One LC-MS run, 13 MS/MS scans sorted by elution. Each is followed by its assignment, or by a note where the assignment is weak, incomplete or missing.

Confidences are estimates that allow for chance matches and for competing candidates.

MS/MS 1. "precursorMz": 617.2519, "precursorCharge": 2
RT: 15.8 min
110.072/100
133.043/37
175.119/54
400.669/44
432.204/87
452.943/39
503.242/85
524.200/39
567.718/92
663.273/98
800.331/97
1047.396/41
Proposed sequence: VSSC[+57.0215]HC[+57.0215]APC[+57.0215]R
ID confidence: firm
Also possible: n/a
Mass error: +3.5 ppm
From protein: Complement component C8 beta chain (C8B, A0A3Q2LBD1)
Fragment assignments:
110.072	imm(H)
133.043	imm(C(cam))
175.119	y1
400.669	y6^2+
432.204	y3
503.242	y4
524.200	y8^2+
567.718	y9^2+
663.273	y5
800.331	y6
1047.396	y8

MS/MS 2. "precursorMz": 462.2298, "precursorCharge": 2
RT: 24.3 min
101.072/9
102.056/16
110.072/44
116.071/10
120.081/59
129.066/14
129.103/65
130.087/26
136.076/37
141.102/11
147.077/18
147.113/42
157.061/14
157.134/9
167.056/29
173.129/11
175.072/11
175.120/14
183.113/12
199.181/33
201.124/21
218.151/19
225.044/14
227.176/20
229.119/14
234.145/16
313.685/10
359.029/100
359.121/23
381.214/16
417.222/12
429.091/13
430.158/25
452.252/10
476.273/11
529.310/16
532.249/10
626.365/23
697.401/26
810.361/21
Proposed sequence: IDENAYAK
ID confidence: firm
Also possible: n/a
Mass error: +5.9 ppm
From protein: 26S proteasome non-ATPase regulatory subunit 2 (PSMD2, F6UQI3)
Fragment assignments:
102.056	imm(E)
129.103	y1-H2O
130.087	y1-NH3
136.076	imm(Y)
147.113	y1
201.124	a2
218.151	y2
229.119	b2
359.121	internal DEN
381.214	y3
430.158	internal DENA
452.252	y4
810.361	y7

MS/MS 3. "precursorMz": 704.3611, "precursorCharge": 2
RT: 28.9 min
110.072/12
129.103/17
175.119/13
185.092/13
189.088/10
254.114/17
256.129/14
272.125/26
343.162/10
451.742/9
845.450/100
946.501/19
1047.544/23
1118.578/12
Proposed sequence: STTATTPSGSLTGAR
ID confidence: good
Also possible: n/a
Mass error: +5.3 ppm
From protein: Coronin (CORO1B, F7CVF5)
Fragment assignments:
175.119	y1
185.092	internal PS
189.088	b2
272.125	b3-H2O
343.162	b4-H2O
845.450	y9
946.501	y10
1047.544	y11
1118.578	y12

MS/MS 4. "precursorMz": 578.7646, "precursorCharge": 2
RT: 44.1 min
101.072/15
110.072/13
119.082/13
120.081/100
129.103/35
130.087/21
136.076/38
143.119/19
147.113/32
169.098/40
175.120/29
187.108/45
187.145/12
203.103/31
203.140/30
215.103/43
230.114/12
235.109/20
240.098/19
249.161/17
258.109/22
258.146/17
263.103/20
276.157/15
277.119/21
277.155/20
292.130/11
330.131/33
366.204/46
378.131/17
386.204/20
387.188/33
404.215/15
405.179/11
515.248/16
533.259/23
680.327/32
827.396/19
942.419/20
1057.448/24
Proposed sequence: VDDFFEQEK
ID confidence: firm
Also possible: n/a
Mass error: +5.4 ppm
Fragment assignments:
101.072	imm(Q)
120.081	imm(F)
129.103	y1-H2O
130.087	y1-NH3
147.113	y1
187.108	a2
215.103	b2
230.114	internal EQ-CO
235.109	internal DF-CO
240.098	internal EQ-H2O
258.109	internal EQ
258.146	y2-H2O
263.103	internal DF
276.157	y2
277.119	internal FE
330.131	b3
378.131	internal DDF
386.204	y3-H2O
387.188	y3-NH3
404.215	y3
405.179	internal FEQ
515.248	y4-H2O
533.259	y4
680.327	y5
827.396	y6
942.419	y7
1057.448	y8

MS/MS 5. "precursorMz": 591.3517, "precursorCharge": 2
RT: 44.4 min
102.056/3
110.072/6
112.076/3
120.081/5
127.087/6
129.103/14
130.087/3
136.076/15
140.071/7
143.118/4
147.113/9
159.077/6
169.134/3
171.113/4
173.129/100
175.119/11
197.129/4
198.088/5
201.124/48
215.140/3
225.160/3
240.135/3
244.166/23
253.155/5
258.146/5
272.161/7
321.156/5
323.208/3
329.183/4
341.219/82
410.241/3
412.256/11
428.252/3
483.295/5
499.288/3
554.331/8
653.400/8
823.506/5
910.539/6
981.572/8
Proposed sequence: SLASGLVAAAPPK
ID confidence: firm
Also possible: n/a
Mass error: +6.2 ppm
From protein: Microtubule-associated protein (MAP4, A0A3Q2LJQ0)
Fragment assignments:
129.103	y1-H2O
130.087	y1-NH3
143.118	internal GL-CO
147.113	y1
159.077	internal AS
171.113	internal GL
173.129	a2
201.124	b2
240.135	internal AAP
244.166	y2
258.146	internal SGL
272.161	b3
323.208	y3-H2O
329.183	internal LASG
341.219	y3
412.256	y4
483.295	y5
554.331	y6
653.400	y7
823.506	y9
910.539	y10
981.572	y11

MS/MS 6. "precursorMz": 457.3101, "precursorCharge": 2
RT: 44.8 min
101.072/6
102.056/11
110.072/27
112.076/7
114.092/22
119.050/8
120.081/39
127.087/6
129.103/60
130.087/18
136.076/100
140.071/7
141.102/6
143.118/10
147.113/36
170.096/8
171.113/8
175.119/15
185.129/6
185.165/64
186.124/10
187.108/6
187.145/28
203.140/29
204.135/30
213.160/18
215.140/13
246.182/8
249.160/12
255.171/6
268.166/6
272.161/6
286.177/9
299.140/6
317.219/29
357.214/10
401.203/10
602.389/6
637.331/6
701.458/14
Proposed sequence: LVVATIAVK
ID confidence: firm
Also possible: n/a
Mass error: +5.3 ppm
Fragment assignments:
129.103	y1-H2O
130.087	y1-NH3
147.113	y1
185.165	a2
213.160	b2
246.182	y2
268.166	internal ATI-H2O
272.161	internal VAT
286.177	internal ATI
317.219	y3
357.214	internal ATIA
602.389	y6
701.458	y7

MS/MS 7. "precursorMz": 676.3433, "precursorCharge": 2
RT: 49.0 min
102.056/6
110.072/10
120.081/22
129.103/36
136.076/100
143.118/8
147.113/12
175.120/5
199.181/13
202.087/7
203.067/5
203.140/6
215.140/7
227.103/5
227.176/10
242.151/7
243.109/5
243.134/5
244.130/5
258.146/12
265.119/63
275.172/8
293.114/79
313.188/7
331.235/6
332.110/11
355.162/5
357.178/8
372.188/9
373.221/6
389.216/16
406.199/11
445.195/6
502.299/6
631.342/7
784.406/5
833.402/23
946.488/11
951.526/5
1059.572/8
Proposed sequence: YELLSDELNQK
ID confidence: firm
Also possible: n/a
Mass error: +3.9 ppm
Fragment assignments:
102.056	imm(E)
129.103	y1-H2O
136.076	imm(Y)
147.113	y1
199.181	internal LL-CO
203.067	internal SD
215.140	internal EL-CO
227.176	internal LL
243.109	internal NQ
243.134	internal EL
258.146	y2-NH3
265.119	a2
275.172	y2
293.114	b2
332.110	internal SDE
357.178	internal ELN
372.188	y3-NH3
389.216	y3
406.199	b3
445.195	internal LSDE
502.299	y4
631.342	y5
833.402	y7
946.488	y8
1059.572	y9

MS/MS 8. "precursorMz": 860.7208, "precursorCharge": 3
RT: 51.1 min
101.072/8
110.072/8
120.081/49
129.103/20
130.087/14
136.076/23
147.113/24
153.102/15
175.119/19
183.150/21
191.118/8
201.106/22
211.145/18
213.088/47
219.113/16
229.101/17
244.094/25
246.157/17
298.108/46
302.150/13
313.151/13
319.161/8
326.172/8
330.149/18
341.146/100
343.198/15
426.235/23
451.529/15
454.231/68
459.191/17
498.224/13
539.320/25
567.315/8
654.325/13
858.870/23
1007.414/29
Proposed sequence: LPDQLPMTEFSEGDNHDRTVC[+47.9847]K
ID confidence: tentative
Also possible: n/a
Fragment assignments:
101.072	imm(Q)
110.072	imm(H)
120.081	imm(F)
129.103	y1-H2O
130.087	y1-NH3
147.113	y1
183.150	a2
211.145	b2
298.108	y2
326.172	b3
330.149	internal PMT
341.146	internal PDQ
426.235	a4
454.231	b4
459.191	internal PMTE
498.224	y4
539.320	a5
567.315	b5
654.325	y5
1007.414	y17^2+

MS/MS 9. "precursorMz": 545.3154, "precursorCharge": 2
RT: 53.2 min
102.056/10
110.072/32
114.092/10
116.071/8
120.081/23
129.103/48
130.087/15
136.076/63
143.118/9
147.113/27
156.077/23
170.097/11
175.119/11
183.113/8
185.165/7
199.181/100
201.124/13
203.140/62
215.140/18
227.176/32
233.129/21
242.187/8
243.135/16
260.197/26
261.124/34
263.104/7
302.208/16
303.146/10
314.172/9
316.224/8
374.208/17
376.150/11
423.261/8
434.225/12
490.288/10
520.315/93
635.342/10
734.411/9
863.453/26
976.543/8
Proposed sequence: LLEVDPYLK
ID confidence: firm
Also possible: n/a
Mass error: +4.1 ppm
From protein: 1,4-alpha-glucan-branching enzyme (GBE1, Q6EAS5)
Fragment assignments:
102.056	imm(E)
129.103	y1-H2O
130.087	y1-NH3
136.076	imm(Y)
147.113	y1
199.181	a2
215.140	internal LE-CO
227.176	b2
233.129	internal PY-CO
242.187	y2-H2O
243.135	internal LE
260.197	y2
261.124	internal PY
374.208	internal PYL
376.150	internal DPY
423.261	y3
520.315	y4
635.342	y5
734.411	y6
863.453	y7
976.543	y8

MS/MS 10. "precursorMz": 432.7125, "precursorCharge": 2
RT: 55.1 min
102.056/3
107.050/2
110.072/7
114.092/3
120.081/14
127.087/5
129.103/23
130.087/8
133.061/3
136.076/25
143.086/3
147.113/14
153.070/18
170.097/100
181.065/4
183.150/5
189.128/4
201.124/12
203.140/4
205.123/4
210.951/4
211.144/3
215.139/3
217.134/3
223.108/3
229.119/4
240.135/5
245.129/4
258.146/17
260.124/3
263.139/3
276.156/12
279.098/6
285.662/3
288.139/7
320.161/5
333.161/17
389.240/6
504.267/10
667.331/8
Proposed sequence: TVC[+57.0215]DELK
ID confidence: fair
Also possible: TVC[+57.0215]DLEK - speculative
Fragment assignments for the leading candidate:
102.056	imm(E)
129.103	y1-H2O
130.087	y1-NH3
147.113	y1
201.124	b2
333.161	a3
389.240	y3
504.267	y4

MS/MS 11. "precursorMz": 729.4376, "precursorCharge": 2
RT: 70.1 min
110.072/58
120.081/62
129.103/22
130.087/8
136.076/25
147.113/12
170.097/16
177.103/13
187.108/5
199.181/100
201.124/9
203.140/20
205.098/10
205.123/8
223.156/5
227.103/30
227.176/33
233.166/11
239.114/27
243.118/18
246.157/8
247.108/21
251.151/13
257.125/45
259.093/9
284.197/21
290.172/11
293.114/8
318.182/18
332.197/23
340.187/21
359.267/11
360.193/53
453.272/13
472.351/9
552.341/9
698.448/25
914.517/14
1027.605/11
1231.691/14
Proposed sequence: LIGFLSEPEILVK
ID confidence: firm
Also possible: n/a
Mass error: +4.5 ppm
From protein: RAB7A interacting MON1-CCZ1 complex subunit 1 (RIMOC1, A0A9L0S4J3)
Fragment assignments:
120.081	imm(F)
129.103	y1-H2O
130.087	y1-NH3
147.113	y1
199.181	a2
227.176	b2
284.197	b3
318.182	internal IGF
340.187	internal PEI
359.267	y3
453.272	internal PEIL
472.351	y4
552.341	internal PEILV
698.448	y6
914.517	y8
1027.605	y9
1231.691	y11

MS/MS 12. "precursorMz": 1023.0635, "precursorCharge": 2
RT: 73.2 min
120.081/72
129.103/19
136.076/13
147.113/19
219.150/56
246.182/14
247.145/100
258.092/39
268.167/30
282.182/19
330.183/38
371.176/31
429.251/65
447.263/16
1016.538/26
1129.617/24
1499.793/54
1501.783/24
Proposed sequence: VFLSVPC[+57.0215]ILGQNGISDVVK
ID confidence: good
Also possible: n/a
Mass error: +4.8 ppm
Fragment assignments:
120.081	imm(F)
129.103	y1-H2O
147.113	y1
219.150	a2
246.182	y2
247.145	b2
258.092	internal PC[+57.0215]
371.176	internal PC[+57.0215]I
429.251	b4-H2O
447.263	b4
1016.538	y10
1129.617	y11
1499.793	y14

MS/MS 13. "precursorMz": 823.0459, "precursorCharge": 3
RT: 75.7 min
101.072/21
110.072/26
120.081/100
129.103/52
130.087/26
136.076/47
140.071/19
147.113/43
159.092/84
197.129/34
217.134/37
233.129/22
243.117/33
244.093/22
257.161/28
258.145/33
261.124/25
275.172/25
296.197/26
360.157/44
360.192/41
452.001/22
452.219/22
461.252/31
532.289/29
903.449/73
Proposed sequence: YPVVSIEDPFDQDDWEAWQK
ID confidence: good
Also possible: n/a
Mass error: +5.8 ppm
Fragment assignments:
101.072	imm(Q)
120.081	imm(F)
129.103	y1-H2O
130.087	y1-NH3
136.076	imm(Y)
147.113	y1
159.092	imm(W)
197.129	internal PV
233.129	a2
244.093	internal DQ
257.161	y2-H2O
258.145	y2-NH3
261.124	b2
275.172	y2
296.197	internal PVV
360.157	internal DPF
360.192	b3
461.252	y3
532.289	y4
903.449	b8

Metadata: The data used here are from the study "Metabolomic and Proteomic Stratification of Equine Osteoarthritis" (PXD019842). The specimen is from Equus caballus. Recorded for this sample: material: synovial fluid; extract: ProteoMiner depleted. Digestion protease: trypsin. Instrument for these spectra: Q Exactive.